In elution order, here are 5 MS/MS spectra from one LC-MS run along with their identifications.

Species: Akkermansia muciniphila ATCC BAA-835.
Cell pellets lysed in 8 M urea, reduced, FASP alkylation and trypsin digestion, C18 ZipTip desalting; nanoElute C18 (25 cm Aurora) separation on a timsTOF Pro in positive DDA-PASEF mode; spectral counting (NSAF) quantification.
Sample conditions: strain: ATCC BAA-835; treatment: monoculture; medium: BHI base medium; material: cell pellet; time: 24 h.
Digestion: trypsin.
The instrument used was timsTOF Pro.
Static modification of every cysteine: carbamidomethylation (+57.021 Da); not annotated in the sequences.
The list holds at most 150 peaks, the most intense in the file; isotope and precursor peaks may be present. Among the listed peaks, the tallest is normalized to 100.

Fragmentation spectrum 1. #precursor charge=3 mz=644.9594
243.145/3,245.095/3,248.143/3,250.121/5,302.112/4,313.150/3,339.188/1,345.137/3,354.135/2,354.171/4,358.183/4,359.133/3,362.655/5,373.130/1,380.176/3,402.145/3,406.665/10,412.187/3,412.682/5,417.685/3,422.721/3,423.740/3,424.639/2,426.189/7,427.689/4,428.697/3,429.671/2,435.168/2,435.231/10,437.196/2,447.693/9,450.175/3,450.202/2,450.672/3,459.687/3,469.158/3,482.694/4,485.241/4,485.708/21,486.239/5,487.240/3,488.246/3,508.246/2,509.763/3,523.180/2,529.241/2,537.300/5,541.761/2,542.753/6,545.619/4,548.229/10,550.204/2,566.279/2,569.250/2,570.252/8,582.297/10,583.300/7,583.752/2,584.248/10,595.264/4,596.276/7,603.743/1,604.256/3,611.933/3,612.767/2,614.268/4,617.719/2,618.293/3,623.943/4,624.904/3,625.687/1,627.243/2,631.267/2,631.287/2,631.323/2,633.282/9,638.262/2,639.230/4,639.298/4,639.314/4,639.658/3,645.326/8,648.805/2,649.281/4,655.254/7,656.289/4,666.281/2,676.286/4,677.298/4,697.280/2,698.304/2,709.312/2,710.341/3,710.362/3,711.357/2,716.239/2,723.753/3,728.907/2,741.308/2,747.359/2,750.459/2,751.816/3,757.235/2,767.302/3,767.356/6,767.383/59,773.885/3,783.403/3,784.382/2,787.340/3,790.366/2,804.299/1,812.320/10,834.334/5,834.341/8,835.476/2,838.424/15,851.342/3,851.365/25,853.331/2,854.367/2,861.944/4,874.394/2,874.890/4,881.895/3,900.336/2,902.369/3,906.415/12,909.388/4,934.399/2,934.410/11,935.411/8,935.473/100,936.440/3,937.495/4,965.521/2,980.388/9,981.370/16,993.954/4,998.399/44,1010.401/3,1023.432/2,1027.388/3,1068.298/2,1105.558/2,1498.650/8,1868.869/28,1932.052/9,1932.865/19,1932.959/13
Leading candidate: WDEHSPVM[Oxidation]PAGQFPYR
Estimated confidence: 0.99
Cleavages seen: 9 of 15
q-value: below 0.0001
Labelled peaks:
  435.23 y3
  582.30 y4
  710.36 y5
  767.38 y6
  838.42 y7
  935.47 y8
  541.76 y9^2
  302.11 b2
  655.25 b5
  851.37 b7
  426.19 b7^2
  998.40 b8
  548.23 b9^2
  583.75 b10^2
  676.29 b12^2
  1498.65 b13
  550.20 b4-H2O
  934.40 b8-CH4SO
  980.39 b8-H2O
  741.31 b13-NH3^2
  639.30 precursor-NH3^3
  1932.87 precursor
  245.10 int M[Oxidation]P
  583.30 y4 isotope

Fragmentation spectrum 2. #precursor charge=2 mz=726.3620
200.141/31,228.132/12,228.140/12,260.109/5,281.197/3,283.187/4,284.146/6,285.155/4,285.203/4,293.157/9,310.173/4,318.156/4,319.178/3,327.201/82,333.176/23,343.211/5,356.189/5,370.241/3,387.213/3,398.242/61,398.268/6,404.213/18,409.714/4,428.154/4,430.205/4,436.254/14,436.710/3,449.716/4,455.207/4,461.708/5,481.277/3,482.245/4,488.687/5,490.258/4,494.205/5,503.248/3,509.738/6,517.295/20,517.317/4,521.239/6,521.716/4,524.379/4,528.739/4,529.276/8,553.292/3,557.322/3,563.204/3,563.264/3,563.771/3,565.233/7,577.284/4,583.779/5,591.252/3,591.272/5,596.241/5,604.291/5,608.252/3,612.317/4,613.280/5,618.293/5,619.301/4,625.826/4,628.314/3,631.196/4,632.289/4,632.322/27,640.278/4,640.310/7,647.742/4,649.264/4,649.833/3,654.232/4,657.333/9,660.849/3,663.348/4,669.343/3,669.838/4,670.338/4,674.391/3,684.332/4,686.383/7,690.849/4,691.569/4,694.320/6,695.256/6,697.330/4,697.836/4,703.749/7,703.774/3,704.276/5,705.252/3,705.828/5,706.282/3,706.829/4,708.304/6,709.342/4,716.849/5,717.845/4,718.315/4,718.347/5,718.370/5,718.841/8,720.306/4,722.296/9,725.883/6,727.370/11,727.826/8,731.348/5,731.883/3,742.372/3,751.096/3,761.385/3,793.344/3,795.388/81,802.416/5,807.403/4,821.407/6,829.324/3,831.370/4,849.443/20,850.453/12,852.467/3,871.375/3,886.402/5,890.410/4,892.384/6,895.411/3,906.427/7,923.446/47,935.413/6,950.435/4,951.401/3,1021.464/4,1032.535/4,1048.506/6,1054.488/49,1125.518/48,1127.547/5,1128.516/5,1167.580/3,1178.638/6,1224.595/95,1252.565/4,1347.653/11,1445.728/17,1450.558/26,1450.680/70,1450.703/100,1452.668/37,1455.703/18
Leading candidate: NIVAMQYDLAEGK
Estimated confidence: 0.99
Cleavages seen: 10 of 12
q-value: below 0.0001
Labelled peaks:
  333.18 y3
  404.21 y4
  517.30 y5
  632.32 y6
  795.39 y7
  923.45 y8
  1054.49 y9
  1125.52 y10
  563.26 y10^2
  1224.60 y11
  669.34 y12^2
  228.13 b2
  327.20 b3
  398.24 b4
  529.28 b5
  657.33 b6
  935.41 b8
  1048.51 b9
  906.43 y8-NH3
  604.29 y11-NH3^2
  310.17 b3-NH3
  640.31 b6-NH3
  200.14 a2
  370.24 a4
  494.21 int AMQY
  563.77 y10^2 isotope
  669.84 y12^2 isotope
  670.34 y12^2 2nd isotope

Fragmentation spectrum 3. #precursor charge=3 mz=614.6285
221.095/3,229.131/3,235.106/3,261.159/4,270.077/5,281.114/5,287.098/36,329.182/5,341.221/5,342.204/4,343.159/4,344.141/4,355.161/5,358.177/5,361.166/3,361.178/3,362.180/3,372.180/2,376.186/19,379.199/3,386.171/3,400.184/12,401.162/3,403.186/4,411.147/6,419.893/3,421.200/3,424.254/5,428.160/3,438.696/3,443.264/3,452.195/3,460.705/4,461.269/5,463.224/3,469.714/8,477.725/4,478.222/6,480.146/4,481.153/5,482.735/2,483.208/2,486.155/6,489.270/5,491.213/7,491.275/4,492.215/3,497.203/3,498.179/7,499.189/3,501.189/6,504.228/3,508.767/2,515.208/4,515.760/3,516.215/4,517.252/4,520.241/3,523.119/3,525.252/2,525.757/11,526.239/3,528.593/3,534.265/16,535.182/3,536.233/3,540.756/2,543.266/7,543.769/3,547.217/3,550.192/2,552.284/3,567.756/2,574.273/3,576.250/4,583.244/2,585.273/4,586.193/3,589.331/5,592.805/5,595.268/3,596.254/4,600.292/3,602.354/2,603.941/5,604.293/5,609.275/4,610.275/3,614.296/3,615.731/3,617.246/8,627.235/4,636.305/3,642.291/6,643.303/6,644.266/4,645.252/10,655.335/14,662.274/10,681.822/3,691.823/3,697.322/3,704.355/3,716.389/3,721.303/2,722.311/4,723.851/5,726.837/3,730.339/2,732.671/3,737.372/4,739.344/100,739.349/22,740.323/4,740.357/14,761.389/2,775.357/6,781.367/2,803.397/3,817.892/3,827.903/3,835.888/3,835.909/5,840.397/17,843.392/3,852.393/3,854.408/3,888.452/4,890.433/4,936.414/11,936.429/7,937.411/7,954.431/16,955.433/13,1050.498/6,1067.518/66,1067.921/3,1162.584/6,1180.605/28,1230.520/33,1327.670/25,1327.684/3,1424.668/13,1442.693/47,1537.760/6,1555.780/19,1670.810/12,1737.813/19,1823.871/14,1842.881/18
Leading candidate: NGDIDFIINTPGSHDAR
Estimated confidence: 0.99
Cleavages seen: 12 of 16
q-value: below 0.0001
Labelled peaks:
  361.18 y3
  585.27 y5
  642.29 y6
  739.35 y7
  840.40 y8
  954.43 y9
  477.73 y9^2
  1067.52 y10
  534.27 y10^2
  1180.61 y11
  1327.67 y12
  1442.69 y13
  1555.78 y14
  1670.81 y15
  835.91 y15^2
  287.10 b3
  400.18 b4
  515.21 b5
  662.27 b6
  775.36 b7
  888.45 b8
  229.13 y2-NH3
  722.31 y7-NH3
  361.17 y7-H2O^2
  936.43 y9-H2O
  1050.50 y10-NH3
  525.25 y10-H2O^2
  525.76 y10-NH3^2
  1162.58 y11-H2O
  655.34 y12-H2O^2
  1424.67 y13-H2O
  1537.76 y14-H2O
  270.08 b3-NH3
  497.20 b5-H2O
  498.18 b5-NH3
  644.27 b6-H2O
  645.25 b6-NH3
  261.16 int FI
  329.18 int INT
  343.16 int TPGS
  376.19 int IDF
  489.27 int IDFI
  491.21 int DIDF
  492.22 int DIDF isotope
  740.36 y7 isotope
  955.43 y9 isotope

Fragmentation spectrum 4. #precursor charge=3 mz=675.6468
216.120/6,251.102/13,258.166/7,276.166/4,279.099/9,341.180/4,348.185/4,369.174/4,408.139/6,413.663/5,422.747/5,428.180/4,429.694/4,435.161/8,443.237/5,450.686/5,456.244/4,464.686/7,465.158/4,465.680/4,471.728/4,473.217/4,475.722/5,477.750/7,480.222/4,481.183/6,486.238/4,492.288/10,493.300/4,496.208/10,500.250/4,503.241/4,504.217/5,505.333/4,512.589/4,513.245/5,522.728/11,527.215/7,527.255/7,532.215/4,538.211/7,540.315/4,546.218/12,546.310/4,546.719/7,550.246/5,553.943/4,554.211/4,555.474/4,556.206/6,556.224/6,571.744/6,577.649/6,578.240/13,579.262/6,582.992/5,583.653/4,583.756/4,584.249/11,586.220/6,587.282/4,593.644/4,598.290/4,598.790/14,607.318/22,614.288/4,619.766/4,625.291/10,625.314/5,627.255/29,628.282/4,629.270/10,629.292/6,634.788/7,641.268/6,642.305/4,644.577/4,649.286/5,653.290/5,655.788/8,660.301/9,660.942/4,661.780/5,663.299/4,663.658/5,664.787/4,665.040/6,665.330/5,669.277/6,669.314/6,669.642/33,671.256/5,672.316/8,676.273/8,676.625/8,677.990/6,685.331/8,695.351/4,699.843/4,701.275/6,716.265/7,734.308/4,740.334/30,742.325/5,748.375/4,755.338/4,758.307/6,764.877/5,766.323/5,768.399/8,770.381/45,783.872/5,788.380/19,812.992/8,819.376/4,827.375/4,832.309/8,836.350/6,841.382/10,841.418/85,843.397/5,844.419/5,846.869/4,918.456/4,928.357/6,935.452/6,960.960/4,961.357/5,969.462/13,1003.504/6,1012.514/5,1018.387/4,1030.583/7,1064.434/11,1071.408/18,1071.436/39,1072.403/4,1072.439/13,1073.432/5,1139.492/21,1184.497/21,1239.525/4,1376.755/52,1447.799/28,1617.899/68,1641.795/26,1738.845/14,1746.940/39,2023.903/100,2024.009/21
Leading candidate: EHAM[Oxidation]AAICNGIAYDGLFR
Estimated confidence: 0.99
Cleavages seen: 9 of 17
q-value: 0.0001
Labelled peaks:
  492.29 y4
  607.32 y5
  770.38 y6
  841.42 y7
  477.75 y8^2
  699.84 y12^2
  556.22 b5
  627.26 b6
  740.33 b7
  450.69 b8^2
  1071.44 b10
  1184.50 b11
  628.28 b12^2
  634.79 y11-NH3^2
  538.21 b5-H2O
  527.22 b10-H2O^2
  583.76 b11-H2O^2
  584.25 b11-NH3^2
  619.77 b12-NH3^2
  758.31 b14-H2O^2
  669.64 precursor-H2O^3
  1072.44 b10 isotope
  1073.43 b10 2nd isotope

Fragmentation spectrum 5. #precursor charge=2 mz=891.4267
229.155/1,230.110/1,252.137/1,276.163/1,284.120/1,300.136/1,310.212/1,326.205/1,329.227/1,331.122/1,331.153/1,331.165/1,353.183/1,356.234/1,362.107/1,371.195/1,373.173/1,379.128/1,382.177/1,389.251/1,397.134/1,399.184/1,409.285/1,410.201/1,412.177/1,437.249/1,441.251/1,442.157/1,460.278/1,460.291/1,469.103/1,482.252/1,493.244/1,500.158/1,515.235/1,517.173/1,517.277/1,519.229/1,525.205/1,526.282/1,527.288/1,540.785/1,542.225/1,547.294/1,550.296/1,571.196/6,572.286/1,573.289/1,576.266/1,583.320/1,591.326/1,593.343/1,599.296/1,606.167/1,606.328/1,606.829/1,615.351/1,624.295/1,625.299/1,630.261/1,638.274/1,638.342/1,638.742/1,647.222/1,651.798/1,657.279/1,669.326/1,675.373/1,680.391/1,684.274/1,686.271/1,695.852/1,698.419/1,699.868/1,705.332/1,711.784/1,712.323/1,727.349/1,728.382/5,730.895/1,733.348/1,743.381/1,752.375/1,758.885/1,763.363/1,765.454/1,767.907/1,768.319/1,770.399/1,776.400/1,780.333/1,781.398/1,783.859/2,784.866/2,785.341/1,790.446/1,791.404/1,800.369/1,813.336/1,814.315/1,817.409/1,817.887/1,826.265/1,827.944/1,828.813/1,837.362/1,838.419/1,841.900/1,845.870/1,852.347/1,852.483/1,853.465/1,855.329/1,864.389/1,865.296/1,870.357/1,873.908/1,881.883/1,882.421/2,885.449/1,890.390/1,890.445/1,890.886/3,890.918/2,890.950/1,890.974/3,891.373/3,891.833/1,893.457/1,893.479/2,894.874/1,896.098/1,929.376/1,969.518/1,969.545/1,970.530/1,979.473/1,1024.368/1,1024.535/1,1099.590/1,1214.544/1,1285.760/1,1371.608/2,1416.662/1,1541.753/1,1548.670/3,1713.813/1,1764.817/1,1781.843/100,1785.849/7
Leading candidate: [Gln->pyro-Glu]-QESNELEQIHMALTR
Estimated confidence: 0.90
Cleavages seen: 10 of 14
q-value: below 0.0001
Labelled peaks:
  276.16 y2
  389.25 y3
  460.29 y4
  591.33 y5
  728.38 y6
  969.52 y8
  606.33 y10^2
  1541.75 y13
  442.16 b4
  571.20 b5
  684.27 b6
  540.79 y9-H2O^2
  882.42 precursor-H2O^2
  1781.84 precursor
  606.83 y10^2 isotope
  970.53 y8 isotope